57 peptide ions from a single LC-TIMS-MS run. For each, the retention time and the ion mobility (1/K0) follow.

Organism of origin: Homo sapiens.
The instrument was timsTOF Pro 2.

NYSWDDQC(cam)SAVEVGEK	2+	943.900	58.4	1.108
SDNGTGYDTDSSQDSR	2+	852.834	31.2	1.037
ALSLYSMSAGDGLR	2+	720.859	71.3	1.010
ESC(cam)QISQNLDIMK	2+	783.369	61.6	1.060
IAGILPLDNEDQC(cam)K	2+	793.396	68.4	1.045
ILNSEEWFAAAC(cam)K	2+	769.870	73.0	1.053
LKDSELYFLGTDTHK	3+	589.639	58.2	0.901
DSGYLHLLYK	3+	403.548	66.3	0.761
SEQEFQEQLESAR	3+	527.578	53.5	0.845
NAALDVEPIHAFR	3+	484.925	63.0	0.827
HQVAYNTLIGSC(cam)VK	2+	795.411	52.5	1.056
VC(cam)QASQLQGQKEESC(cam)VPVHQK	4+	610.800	34.6	0.931
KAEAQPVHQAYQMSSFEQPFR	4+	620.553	59.0	0.941
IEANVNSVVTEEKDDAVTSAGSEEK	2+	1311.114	58.5	1.326
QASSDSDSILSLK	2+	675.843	58.4	0.992
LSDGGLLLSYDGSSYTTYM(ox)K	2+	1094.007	76.9	1.252
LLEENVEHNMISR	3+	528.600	54.0	0.828
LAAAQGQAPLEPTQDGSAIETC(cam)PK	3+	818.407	58.8	1.065
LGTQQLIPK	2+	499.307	52.4	0.904
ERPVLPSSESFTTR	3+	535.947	52.3	0.842
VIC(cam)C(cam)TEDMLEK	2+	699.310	52.2	1.012
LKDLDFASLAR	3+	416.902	64.3	0.797
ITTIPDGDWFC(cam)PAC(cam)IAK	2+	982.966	86.9	1.177
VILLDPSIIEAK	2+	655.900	84.2	0.976
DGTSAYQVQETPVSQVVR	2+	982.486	63.7	1.149
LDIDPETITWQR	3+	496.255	76.8	0.846
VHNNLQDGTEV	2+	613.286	36.6	0.943
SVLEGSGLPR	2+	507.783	50.2	0.870
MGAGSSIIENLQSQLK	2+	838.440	79.8	1.100
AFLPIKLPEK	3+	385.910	68.0	0.784
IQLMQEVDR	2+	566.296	56.2	0.928
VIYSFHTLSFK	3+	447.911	66.8	0.811
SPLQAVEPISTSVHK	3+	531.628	56.2	0.854
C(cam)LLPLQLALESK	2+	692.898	88.5	0.994
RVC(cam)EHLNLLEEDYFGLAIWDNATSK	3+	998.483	94.0	1.069
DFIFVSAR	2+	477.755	69.9	0.844
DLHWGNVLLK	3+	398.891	71.0	0.745
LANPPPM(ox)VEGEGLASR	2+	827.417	52.1	1.131
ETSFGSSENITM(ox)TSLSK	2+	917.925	56.8	1.129
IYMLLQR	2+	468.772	62.0	0.837
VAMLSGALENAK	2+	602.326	58.1	0.958
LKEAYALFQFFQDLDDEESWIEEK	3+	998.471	104.9	1.087
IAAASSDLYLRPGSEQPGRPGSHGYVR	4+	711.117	49.3	1.001
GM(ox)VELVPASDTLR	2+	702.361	61.6	1.005
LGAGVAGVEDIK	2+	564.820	55.5	0.935
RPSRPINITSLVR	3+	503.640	50.2	0.893
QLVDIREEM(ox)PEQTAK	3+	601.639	48.3	0.886
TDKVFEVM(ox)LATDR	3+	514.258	58.2	0.787
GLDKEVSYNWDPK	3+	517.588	55.5	0.875
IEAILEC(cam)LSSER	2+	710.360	72.1	0.985
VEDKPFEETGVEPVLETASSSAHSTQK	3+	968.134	62.8	1.213
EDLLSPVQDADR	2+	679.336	60.7	0.990
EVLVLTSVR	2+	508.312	61.3	0.887
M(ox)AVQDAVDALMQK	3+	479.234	71.5	0.791
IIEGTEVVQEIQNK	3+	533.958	64.5	0.871
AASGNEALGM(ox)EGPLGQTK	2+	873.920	48.3	1.090
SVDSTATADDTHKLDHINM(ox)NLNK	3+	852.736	42.9	1.065